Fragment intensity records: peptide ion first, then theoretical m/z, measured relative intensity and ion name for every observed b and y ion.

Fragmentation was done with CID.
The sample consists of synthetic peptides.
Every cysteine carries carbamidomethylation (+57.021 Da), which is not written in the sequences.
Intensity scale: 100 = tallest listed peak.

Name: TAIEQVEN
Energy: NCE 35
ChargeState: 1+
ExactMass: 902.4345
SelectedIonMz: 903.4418
mz: [415.219,489.230,543.277,618.273,642.346,731.357,771.388]
intensity: [3,8,13,7,63,7,100]
ann: ["b4","y4","b5","y5","b6","y6","b7"]

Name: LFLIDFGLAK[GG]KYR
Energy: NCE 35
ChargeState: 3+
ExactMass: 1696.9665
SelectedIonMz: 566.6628
mz: [233.642,261.160,374.244,548.817,606.330,662.872,719.414,792.948]
intensity: [9,8,3,4,5,13,100,8]
ann: ["y3++","b2","b3","y8++","y9++","y10++","y11++","y12++"]

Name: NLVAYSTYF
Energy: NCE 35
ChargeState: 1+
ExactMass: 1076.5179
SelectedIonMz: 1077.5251
mz: [327.203,398.240,517.229,561.303,648.335,680.293,749.383,751.330,850.398,912.446,963.482]
intensity: [2,4,2,20,9,11,18,10,8,100,1]
ann: ["b3","b4","y4","b5","b6","y5","b7","y6","y7","b8","y8"]

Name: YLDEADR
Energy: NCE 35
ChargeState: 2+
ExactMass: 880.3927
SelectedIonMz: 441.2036
mz: [175.119,277.155,290.146,361.183,392.182,490.226,521.224,605.253,707.288,718.337]
intensity: [1,29,2,5,5,8,2,100,1,6]
ann: ["y1","b2","y2","y3","b3","y4","b4","y5","b6","y6"]

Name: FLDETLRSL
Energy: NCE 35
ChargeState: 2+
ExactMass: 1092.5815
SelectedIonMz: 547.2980
mz: [219.134,244.663,261.160,375.235,376.187,417.222,438.235,473.764,481.751,488.319,505.229,589.367,606.277,718.409,719.361,833.436,875.462,946.520,962.494]
intensity: [14,3,29,19,15,3,7,3,17,27,10,21,6,18,10,100,29,4,5]
ann: ["y2","y4++","b2","y3","b3","y7++","b7++","y8++","b8++","y4","b4","y5","b5","y6","b6","y7","b7","y8","b8"]

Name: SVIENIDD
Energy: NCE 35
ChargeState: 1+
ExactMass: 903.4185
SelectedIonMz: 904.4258
mz: [429.234,476.199,543.277,605.241,656.361,718.325,771.388,817.394]
intensity: [3,6,13,19,100,22,50,1]
ann: ["b4","y4","b5","y5","b6","y6","b7","y7"]

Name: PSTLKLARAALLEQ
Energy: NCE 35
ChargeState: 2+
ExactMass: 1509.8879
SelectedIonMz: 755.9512
mz: [276.119,286.140,356.224,389.203,399.224,502.287,505.311,527.319,561.853,573.324,613.385,618.395,640.403,644.361,663.909,682.917,707.425,711.440,800.462,867.541,871.500,938.578,984.584,1009.615,1112.679,1122.699,1225.763,1235.783,1364.826]
intensity: [3,2,1,4,3,5,3,5,14,2,1,36,6,3,4,100,4,5,7,8,18,6,24,21,11,24,2,21,8]
ann: ["y2","b3","b7++","y3","b4","y4","b10++","b5","b11++","y5","y11++","b12++","b6","y6","y12++","b13++","y13++","b7","y7","b8","y8","b9","y9","b10","y10","b11","y11","b12","b13"]

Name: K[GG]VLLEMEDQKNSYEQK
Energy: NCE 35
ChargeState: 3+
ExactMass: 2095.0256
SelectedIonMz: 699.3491
mz: [275.171,342.214,404.214,448.727,455.298,512.757,567.277,568.382,570.270,600.800,634.791,654.309,664.848,721.869,764.833,765.385,768.352,821.375,828.465,846.917,877.917,896.447,911.438,927.451,957.507,975.467,1024.506,1072.534,1139.533,1200.593,1268.575]
intensity: [5,11,2,3,15,10,4,7,9,1,3,7,2,2,12,12,17,36,4,2,100,5,12,11,5,2,4,12,3,3,1]
ann: ["y2","b2","y3","y7++","b3","y8++","y4","b4","y9++","b9++","y10++","y5","b10++","b11++","y12++","b12++","y6","y13++","b6","b13++","y14++","y7","b14++","y15++","b7","b15++","y8","b8","y9","b9","y10"]

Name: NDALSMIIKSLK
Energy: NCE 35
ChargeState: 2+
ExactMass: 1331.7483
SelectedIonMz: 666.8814
mz: [230.077,260.197,301.114,347.229,351.250,414.198,416.770,460.286,475.324,493.771,501.230,516.828,537.287,552.346,588.408,593.829,609.860,632.271,701.492,745.355,832.532,858.439,919.565,986.534,1032.649,1073.566,1103.686,1186.650]
intensity: [18,3,44,16,2,10,5,5,17,5,16,10,6,60,29,17,22,7,25,12,32,16,100,6,41,7,17,13]
ann: ["b2","y2","b3","y3","y6++","b4","y7++","y8++","y4","b9++","b5","y9++","b10++","y10++","y5","b11++","y11++","b6","y6","b7","y7","b8","y8","b9","y9","b10","y10","b11"]

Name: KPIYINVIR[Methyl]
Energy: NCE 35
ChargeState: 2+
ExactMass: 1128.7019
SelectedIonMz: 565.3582
mz: [189.135,226.155,302.219,339.239,401.287,452.784,501.311,515.330,615.386,628.414,729.429,791.477,828.498,904.561,941.582,1001.614]
intensity: [5,10,3,7,3,1,100,19,6,29,1,91,3,48,10,77]
ann: ["y1","b2","y2","b3","y3","y7++","y8++","y4","b5","y5","b6","y6","b7","y7","b8","y8"]